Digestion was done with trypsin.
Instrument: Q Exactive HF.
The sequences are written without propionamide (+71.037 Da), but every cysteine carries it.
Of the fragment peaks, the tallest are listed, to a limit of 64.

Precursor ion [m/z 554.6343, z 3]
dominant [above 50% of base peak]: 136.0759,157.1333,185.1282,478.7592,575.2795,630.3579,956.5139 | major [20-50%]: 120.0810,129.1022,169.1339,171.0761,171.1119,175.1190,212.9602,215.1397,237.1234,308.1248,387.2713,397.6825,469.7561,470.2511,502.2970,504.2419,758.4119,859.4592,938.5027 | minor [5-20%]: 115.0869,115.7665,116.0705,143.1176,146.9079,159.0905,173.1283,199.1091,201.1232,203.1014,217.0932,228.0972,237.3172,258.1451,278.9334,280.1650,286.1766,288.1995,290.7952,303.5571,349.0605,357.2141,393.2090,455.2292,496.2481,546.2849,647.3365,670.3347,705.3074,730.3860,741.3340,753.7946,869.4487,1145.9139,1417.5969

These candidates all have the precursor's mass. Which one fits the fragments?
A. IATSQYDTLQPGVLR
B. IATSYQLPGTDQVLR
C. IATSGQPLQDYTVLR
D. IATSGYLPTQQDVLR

Option D, IATSGYLPTQQDVLR.

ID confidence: 99%
Peaks accounted for: 956.5139 y8 | 185.1282 b2 | 630.3579 y5 | 136.0759 Y immonium | 157.1333 a2 | 478.7592 y8^2+ | 575.2795 b6-H2O | 938.5027 y8-H2O | 175.1190 y1 | 387.2713 y3 | 502.2970 y4 | 758.4119 y6 | 859.4592 y7 | 308.1248 internal SGY | 470.2511 y8-NH3^2+ | 171.1119 internal PT-CO | 469.7561 y8-H2O^2+ | 288.1995 y2 | 199.1091 internal PT | 730.3860 y13-H2O^2+ | 286.1766 b3